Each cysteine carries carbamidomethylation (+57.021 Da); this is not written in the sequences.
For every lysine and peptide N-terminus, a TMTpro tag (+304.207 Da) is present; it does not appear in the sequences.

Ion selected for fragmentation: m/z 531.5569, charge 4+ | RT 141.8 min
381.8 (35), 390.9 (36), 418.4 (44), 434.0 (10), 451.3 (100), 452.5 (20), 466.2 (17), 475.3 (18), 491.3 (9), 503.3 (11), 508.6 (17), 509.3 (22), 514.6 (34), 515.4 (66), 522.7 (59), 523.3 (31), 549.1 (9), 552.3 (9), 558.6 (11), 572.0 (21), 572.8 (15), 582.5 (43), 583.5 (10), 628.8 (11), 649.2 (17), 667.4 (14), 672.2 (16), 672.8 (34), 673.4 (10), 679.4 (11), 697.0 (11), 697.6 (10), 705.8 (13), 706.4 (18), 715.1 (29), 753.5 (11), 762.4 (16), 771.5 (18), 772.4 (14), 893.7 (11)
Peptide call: FQSISTEFLALMK (very high, 99%)
PTMs: only the fixed ones | Elemental formula: C86[13C]14H161N17[15N]4O26S | Precursor mass error: -0.4 ppm | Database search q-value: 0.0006 | Protein: Cytoplasmic dynein 1 heavy chain 1 (Dync1h1, Q9JHU4) | Residues: 1566-1578
Ions assigned: y1 (451.3), y2 (582.5), y9 2+ (672.8), b10 2+ (715.1), y1 M+1 (452.5), b11 2+ (771.5), b4-H2O or b11-H2O 2+ (762.4), b3 (667.4), b9 2+ (679.4), y8 2+ (628.8), y2 M+1 (583.5), a2 (552.3)

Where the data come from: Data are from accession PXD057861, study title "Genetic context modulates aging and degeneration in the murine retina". Source species: Mus musculus. The sample: material: retina; mixed conditions: nine mouse strains at 4, 12 and 18 months, both sexes, plus pooled carrier channel. Digest: trypsin. Recorded with CID fragmentation (instrument: Orbitrap Eclipse). Expect fragment mass errors of up to 0.5 m/z.